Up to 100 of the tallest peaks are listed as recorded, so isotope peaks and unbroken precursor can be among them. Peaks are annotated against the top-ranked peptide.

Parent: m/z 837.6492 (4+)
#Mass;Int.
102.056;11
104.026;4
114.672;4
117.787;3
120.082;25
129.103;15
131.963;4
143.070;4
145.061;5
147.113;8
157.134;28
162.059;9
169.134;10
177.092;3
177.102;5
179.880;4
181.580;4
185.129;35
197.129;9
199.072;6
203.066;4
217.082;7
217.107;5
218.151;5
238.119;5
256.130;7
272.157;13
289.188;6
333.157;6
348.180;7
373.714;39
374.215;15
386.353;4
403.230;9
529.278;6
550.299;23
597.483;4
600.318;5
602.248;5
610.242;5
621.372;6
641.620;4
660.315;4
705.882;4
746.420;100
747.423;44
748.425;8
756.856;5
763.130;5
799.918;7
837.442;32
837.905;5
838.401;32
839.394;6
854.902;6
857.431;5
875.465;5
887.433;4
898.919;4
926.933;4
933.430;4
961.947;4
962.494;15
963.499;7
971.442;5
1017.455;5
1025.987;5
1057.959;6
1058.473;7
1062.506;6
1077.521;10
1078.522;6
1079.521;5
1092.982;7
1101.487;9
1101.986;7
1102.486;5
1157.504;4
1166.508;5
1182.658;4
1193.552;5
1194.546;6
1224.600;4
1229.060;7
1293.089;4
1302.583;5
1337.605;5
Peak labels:
y1 +K 147.113
y2 +A 218.151
y3 +A 289.188
y4 +N 403.230
y5 +F 550.299
y7 +PV 746.420
y7(2+) 373.714
y8 +E 875.465
y9 +S 962.494
y10 +D 1077.521
y11 +F 1224.600
b2 +LA 185.129
b3 +S 272.157
b21(2+) 1062.506
b23(2+) +FD 1193.552
b27(3+) 933.430
y1-H2O 129.103
y23-NH3(2+) 1229.060
b16-H2O(2+) 799.918
a2 157.134
internal-SG 145.061
internal-PV-CO 169.134
internal-PV 197.129
internal-SE-H2O 199.072
internal-DS 203.066
internal-SE 217.082
internal-ASP-H2O 238.119
internal-ASP 256.130
internal-FNA 333.157
internal-PVFNA 529.278
internal-PVFNAA 600.318
imm. E 102.056
imm. F 120.082
y7(2+) iso1 374.215
y7 iso1 747.423
y7 iso2 748.425
y9 iso1 963.499
y10 iso1 1078.522
y10 iso2 1079.521
Proposed peptides:
1. LASPAFSEASKKAQEAM(+15.99)Q(+0.98)SSGFDSEPVFNAAK, probability 45%
2. LASPAFSEASKKAQ(+0.98)EAM(+15.99)QSSGFDSEPVFNAAK, probability 35%
Same sequence; the site is what is uncertain.

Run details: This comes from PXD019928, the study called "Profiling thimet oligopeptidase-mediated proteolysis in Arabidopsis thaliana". The biological material was derived from Arabidopsis thaliana. Recorded for this sample: strain: Col-0; material: leaf (rosette); genotype: wild type; time: 6 weeks; extract: TCA/acetone extract, SCX peptide enrichment. Cleaved with trypsin. The instrument used was Q Exactive HF-X.